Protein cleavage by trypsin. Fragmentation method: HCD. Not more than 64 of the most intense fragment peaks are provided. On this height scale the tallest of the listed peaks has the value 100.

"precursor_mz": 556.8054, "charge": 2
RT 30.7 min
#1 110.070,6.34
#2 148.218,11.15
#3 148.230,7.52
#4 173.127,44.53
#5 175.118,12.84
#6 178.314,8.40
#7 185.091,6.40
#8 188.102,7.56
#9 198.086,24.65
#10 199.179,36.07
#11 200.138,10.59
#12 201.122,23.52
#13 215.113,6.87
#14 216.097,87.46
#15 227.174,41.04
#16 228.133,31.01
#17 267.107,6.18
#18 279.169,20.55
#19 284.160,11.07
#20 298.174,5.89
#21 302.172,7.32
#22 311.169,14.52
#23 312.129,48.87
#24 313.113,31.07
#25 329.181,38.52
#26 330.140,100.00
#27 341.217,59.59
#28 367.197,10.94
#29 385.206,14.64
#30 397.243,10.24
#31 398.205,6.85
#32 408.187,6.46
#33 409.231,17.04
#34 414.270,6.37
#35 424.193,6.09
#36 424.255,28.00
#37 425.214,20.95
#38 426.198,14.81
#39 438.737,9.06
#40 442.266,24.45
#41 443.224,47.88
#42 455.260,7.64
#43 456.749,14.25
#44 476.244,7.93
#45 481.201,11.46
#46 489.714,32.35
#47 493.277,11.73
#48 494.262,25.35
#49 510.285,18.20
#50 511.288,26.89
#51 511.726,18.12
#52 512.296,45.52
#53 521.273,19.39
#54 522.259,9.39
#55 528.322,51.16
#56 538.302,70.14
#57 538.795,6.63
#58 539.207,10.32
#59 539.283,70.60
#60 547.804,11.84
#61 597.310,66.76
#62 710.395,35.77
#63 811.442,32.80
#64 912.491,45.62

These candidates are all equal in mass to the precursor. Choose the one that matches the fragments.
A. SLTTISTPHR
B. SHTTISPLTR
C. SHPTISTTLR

Candidate A.

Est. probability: 99%
Marked peaks:
110.070	imm. H
173.127	a2
175.118	y1
201.122	b2
284.160	b3-H2O
302.172	b3
385.206	b4-H2O
409.231	y3
456.749	y8²⁺
547.804	parent-H2O²⁺
597.310	y5
710.395	y6
811.442	y7
912.491	y8